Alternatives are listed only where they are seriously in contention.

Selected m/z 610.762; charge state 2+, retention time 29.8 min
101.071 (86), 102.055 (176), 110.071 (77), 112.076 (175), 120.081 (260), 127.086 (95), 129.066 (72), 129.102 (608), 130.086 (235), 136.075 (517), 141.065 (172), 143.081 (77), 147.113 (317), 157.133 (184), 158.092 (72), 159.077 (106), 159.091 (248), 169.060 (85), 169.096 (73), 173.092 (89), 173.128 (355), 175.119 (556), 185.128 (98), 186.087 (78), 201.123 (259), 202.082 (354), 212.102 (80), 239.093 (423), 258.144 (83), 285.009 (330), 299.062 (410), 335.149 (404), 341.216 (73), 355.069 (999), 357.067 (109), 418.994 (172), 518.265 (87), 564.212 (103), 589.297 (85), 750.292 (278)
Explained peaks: a2 at 158.09, imm W at 159.09, b2-NH3 at 169.06, y1 at 175.12, b2 at 186.09, y2 at 335.15, y4 at 564.21, y5 at 750.29
Putative peptide: ANDGLWNDC[Carbamidomethyl]R 99%
Intensity explained: 20%
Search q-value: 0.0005
Protein: SOUL heme-binding protein (PHATRDRAFT_49656, B7GBC7)

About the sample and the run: Organism: Phaeodactylum tricornutum. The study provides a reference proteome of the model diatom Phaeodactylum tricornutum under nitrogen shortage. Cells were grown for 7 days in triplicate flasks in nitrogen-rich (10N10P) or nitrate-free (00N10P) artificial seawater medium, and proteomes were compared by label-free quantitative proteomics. The sample: strain: Pt1 CCMP2561; material: cells; time: 7 days. The sample was digested using trypsin. Acquisition: HCD on Q Exactive HF.